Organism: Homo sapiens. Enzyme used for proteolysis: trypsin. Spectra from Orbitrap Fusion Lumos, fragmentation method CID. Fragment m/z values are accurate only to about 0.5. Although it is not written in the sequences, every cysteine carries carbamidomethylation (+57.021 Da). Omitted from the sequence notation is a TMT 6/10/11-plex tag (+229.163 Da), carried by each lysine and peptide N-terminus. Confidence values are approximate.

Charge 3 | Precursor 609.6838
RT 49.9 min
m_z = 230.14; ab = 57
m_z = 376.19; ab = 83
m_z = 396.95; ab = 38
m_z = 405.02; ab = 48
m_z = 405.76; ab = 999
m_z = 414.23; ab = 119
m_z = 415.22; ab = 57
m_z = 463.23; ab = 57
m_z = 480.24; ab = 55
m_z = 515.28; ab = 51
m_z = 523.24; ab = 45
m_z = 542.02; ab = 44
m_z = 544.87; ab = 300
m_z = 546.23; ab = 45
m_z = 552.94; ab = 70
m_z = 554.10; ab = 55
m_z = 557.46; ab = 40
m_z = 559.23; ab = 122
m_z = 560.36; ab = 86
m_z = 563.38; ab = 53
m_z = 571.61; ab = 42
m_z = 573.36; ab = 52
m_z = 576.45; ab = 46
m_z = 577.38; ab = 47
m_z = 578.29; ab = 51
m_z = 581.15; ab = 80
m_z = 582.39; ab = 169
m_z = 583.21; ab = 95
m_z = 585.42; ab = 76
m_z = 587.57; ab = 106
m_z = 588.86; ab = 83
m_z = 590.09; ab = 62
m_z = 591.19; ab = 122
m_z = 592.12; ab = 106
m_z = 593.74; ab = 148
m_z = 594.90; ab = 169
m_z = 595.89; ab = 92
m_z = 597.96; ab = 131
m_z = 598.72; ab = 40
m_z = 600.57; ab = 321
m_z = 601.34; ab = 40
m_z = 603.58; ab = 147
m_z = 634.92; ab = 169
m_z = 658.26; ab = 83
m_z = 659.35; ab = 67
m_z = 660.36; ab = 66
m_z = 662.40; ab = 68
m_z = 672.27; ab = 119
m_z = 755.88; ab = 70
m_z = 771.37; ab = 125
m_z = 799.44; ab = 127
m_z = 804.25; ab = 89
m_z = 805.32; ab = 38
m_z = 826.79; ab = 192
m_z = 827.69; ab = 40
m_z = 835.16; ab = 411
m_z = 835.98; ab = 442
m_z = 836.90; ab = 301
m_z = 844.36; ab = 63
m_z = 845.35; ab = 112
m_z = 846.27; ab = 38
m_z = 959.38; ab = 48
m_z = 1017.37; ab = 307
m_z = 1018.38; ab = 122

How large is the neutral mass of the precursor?
1826.030 Da [(m/z − 1.00728) × 3].

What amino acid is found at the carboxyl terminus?
R, arginine.

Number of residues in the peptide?
It has 11 residues.

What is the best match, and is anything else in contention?
SLELVMDMFKR (confidence 0.99)

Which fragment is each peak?
405.76 [y4^2]; 463.23 [y5^2]; 515.28 [y2-17]; 559.23 [b3]; 578.29 [y7^2]; 603.58 [p-18^3]; 634.92 [y8^2]; 662.40 [y3-17]; 672.27 [b4]; 755.88 [y10^2]; 771.37 [b5]; 826.79 [b10^2]; 1017.37 [b7]; 1018.38 [b7 13C]

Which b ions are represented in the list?
b3, b4, b5, b7 and b10.

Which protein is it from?
Manganese-dependent ADP-ribose/CDP-alcohol diphosphatase (ADPRM, Q3LIE5), residues 89 to 99.

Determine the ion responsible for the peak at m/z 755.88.
The peak at m/z 755.88 is assigned to y10^2, which represents the last 10 residues (LELVMDMFKR), charge 2+.

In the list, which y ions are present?
y4, y5, y7, y8 and y10.